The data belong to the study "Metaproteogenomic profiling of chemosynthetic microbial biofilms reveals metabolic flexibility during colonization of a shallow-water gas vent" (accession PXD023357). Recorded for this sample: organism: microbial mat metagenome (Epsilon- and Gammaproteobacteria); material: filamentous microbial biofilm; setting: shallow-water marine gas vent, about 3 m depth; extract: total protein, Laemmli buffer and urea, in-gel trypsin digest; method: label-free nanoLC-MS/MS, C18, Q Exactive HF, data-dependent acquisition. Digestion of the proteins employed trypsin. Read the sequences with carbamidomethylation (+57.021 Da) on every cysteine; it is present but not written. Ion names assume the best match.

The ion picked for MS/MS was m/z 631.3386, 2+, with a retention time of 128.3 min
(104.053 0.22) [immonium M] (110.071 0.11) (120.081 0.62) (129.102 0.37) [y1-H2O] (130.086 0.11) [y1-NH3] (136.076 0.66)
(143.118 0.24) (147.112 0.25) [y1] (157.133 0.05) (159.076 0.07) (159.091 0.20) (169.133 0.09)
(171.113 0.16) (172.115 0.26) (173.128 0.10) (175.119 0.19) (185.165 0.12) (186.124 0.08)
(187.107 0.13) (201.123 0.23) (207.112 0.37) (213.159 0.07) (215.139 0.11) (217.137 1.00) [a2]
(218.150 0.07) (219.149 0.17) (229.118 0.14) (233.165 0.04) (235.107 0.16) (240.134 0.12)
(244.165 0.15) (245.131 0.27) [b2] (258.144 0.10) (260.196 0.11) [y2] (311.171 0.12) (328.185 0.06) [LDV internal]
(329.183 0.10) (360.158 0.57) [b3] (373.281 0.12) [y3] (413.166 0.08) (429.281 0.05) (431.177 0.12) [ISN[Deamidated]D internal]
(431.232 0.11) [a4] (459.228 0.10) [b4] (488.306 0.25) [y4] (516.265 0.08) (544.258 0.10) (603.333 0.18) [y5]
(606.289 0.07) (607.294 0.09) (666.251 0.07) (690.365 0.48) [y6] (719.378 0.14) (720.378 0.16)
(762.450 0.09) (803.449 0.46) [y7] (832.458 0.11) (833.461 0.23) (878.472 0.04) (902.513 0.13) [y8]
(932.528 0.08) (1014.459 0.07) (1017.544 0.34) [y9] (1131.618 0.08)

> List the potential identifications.
1. MLDVISN[Deamidated]DLLK (99%)